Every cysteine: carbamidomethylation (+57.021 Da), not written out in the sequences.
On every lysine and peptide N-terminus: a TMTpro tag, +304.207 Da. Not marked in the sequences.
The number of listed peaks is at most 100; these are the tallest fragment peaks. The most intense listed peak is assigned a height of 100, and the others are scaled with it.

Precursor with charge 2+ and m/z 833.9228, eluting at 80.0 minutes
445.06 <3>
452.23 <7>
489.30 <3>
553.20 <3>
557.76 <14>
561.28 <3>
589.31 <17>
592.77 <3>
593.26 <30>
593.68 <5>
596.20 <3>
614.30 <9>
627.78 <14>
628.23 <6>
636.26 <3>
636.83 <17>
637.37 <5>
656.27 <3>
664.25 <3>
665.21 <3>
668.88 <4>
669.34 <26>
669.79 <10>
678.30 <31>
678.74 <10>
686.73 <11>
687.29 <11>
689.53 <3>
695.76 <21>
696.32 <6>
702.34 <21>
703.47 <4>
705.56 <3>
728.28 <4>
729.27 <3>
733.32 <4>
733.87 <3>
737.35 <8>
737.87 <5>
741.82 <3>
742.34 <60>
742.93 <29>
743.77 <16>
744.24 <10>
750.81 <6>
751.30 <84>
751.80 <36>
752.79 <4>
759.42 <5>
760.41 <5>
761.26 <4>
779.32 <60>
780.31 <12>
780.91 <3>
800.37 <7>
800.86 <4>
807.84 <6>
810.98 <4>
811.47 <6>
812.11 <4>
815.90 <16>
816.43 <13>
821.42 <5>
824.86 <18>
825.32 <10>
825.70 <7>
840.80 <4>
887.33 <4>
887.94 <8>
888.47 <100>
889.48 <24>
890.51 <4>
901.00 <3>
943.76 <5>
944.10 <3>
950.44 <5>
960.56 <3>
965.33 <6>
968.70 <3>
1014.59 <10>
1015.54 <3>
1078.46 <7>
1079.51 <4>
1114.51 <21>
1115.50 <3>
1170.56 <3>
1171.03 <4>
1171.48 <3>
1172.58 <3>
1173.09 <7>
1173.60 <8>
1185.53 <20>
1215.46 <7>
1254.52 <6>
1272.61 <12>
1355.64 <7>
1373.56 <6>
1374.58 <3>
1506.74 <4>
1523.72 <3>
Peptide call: FHLGEPEASTQF
Assignment confidence: 99%
Alternatives: none close
Mods: only the fixed ones; Theoretical neutral mass: 1665.8323 Da; Matched intensity: 56%; Bond coverage: 10 of 11; Protein match: Phosphatidylethanolamine binding protein 4 (PEBP4, F6S0N0); Species: Macaca mulatta; Order taken from the database: P6-E7
Annotated peaks:
553.20 y5
779.32 y7
965.33 y9
1078.46 y10
1215.46 y11
452.23 b1
589.31 b2
702.34 b3
759.42 b4
888.47 b5
1114.51 b7
557.76 b7(2+)
1185.53 b8
593.26 b8(2+)
1272.61 b9
636.83 b9(2+)
687.29 b10(2+)
751.30 b11(2+)
664.25 y6-H2O
1254.52 b9-H2O
1355.64 b10-H2O
678.30 b10-H2O(2+)
561.28 a2
742.34 b11-H2O(2+) or b4-NH3
824.86 precursor-H2O(2+)
703.47 b3 M+1
780.31 y7 M+1
889.48 b5 M+1
1079.51 y10 M+1
1115.50 b7 M+1

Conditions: The sample under study is from Macaca mulatta. Recorded for this sample: run type: fraction series; material: seminal fluid; mixed conditions: pre-THC, moderate THC, heavy THC and post-discontinuation samples plus pooled reference. The protease here was trypsin. Spectra were acquired on Orbitrap Fusion. Expect fragment mass errors of up to 0.5 m/z.